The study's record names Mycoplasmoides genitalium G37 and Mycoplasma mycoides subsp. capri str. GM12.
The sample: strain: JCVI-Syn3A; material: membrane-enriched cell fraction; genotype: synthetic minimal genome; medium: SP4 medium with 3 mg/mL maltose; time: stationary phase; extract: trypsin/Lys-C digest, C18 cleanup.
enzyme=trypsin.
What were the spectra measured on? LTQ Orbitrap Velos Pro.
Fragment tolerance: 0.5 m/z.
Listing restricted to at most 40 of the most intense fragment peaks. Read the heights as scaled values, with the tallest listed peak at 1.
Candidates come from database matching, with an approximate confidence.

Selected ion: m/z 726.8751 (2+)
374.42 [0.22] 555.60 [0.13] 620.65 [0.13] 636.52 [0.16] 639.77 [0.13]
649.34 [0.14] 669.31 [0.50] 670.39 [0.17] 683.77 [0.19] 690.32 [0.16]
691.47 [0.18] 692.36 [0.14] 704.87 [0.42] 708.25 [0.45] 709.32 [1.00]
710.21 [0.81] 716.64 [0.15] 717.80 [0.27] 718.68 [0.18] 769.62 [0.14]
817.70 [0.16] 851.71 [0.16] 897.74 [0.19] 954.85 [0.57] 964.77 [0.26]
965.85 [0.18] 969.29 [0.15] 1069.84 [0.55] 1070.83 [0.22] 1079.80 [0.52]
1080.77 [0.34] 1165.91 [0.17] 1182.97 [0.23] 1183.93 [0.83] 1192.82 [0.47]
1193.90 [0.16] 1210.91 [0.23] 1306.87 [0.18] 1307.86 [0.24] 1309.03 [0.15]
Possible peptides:
1) [Carbamidomethyl]-VNLDHTNIDINK | 60%
Observed mass: 1451.736 Da
Annotated peaks: 374.42: y(3), 716.64: y(6), 817.70: y(7), 954.85: y(8), 1069.84: y(9), 1182.97: y(10), 636.52: b(5), 851.71: b(7), 964.77: b(8), 1079.80: b(9), 1192.82: b(10), 1306.87: b(11), 1165.91: y(10)-17, 965.85: b(8) iso1, 1070.83: y(9) iso1, 1080.77: b(9) iso1, 1193.90: b(10) iso1